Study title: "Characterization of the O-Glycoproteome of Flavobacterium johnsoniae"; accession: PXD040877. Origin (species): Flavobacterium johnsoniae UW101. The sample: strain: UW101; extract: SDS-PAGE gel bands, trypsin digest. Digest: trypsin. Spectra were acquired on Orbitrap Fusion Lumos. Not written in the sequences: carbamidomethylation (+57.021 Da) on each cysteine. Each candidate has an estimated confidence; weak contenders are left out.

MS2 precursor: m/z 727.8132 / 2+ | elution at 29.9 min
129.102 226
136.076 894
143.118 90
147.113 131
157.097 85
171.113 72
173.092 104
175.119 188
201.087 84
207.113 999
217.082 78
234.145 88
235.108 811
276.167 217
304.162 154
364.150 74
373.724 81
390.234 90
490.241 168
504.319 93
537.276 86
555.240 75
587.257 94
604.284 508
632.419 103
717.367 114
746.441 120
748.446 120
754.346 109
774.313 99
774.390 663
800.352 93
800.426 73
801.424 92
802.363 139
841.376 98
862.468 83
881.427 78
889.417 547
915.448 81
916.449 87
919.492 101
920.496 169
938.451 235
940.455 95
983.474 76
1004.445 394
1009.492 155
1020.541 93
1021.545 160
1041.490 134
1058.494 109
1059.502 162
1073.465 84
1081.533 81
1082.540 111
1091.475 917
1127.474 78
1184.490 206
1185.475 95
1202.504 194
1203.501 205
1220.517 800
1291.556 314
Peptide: YAESDDGINWER (99%)
Modifications: none | Molecular formula: C62H87N17O24 | Error: +0.6 ppm | Protein match: Glycosyl hydrolase family 32 N-terminal domain-containing protein (Fjoh_0319, A5FN70) | Protein's organism: Flavobacterium johnsoniae | Neutral mass: 1453.612 Da
Labelled peaks: {"136.076": "Y immonium", "143.118": "internal-GI-CO", "171.113": "internal-GI", "173.092": "internal-AE-CO", "175.119": "y1", "201.087": "internal-AE", "207.113": "a2", "217.082": "internal-ES", "235.108": "b2", "304.162": "y2", "364.150": "b3", "490.241": "y3", "587.257": "y4-NH3", "604.284": "y4", "717.367": "y5", "774.390": "y6", "889.417": "y7", "1004.445": "y8", "1073.465": "y9-H2O", "1091.475": "y9", "1202.504": "y10-H2O", "1203.501": "y10-NH3", "1220.517": "y10", "1291.556": "y11"}